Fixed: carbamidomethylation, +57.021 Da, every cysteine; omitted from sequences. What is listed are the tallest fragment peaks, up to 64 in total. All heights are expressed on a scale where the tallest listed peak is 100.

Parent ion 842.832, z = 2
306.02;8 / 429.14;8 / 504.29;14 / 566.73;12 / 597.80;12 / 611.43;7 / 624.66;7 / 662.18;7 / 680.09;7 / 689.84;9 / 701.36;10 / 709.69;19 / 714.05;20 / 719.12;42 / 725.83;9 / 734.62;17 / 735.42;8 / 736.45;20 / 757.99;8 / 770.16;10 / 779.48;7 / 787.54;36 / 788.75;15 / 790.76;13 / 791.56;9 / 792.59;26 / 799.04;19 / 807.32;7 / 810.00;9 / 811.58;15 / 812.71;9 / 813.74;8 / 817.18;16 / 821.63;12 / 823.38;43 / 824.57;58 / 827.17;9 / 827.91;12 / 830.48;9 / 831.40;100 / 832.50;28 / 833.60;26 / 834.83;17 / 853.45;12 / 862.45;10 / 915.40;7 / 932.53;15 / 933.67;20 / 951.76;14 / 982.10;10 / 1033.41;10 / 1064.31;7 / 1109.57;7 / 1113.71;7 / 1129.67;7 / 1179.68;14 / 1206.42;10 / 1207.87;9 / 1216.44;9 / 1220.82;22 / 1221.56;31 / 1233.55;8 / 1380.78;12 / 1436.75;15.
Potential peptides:
#1 TDCEDLQSDSSQGDK: 90%
Modified residues: only the fixed ones; Elemental formula: C63H101N19O33S; Monoisotopic mass: 1683.6530 Da; Explained intensity: 18%; Bond coverage: 6 of 14; Stretches of unproven order: D2-E4, D5-L6, S10-K15
Peak annotations: y7 at 736.45 | y8 at 823.38 | y9 at 951.76 | y11 at 1179.68 | y14^2 at 792.59 | b7 at 862.45 | b9 at 1064.31 | b8-NH3 at 932.53 | b11-NH3 at 1221.56

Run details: The sample was prepared from Eubacterium limosum. The sample: strain: ATCC 8486; material: cells; medium: defined medium with 50 mM proline betaine; treatment: growth substrate proline betaine. Protein digestion was performed with trypsin. Recorded on Orbitrap Fusion. Low-resolution MS/MS; allow 0.5 m/z on fragment masses.